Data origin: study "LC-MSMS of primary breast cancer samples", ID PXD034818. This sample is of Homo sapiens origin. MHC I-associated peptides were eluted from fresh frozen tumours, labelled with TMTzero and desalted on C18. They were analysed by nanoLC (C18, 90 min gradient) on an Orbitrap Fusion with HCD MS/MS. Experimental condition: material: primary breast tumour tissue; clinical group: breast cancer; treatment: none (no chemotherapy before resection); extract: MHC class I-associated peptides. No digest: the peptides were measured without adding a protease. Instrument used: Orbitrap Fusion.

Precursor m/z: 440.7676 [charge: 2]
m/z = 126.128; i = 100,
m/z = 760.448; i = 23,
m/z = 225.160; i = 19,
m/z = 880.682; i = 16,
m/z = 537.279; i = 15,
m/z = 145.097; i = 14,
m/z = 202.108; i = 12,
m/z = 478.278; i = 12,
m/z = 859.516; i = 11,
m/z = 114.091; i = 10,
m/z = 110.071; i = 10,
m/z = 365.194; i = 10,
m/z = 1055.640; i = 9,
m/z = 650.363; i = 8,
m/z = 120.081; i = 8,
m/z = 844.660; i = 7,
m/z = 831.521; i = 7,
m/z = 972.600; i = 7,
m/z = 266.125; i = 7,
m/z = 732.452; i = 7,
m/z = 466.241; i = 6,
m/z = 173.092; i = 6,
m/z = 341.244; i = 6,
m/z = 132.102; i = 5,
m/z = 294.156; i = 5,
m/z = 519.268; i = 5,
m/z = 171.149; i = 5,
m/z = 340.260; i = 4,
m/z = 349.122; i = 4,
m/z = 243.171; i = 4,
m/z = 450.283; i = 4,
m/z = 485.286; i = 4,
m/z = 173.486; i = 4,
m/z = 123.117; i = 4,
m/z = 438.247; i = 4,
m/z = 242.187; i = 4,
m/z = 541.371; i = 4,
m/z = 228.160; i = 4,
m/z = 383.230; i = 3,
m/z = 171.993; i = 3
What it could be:
* HQISALVL (prob. 85%)
Modifications: none | Formula: C40H69N11O11 | Calculated mass: 879.5178 Da | Precursor mass error: +3.2 ppm | Order not shown by the fragments: H1-Q2, I3-S4
Fragment matches:
132.102,y_1
266.125,b_2
466.241,b_4
537.279,b_5
650.363,b_6
114.091,y_1-H2O
519.268,b_5-H2O
438.247,a_4
110.071,Imm-H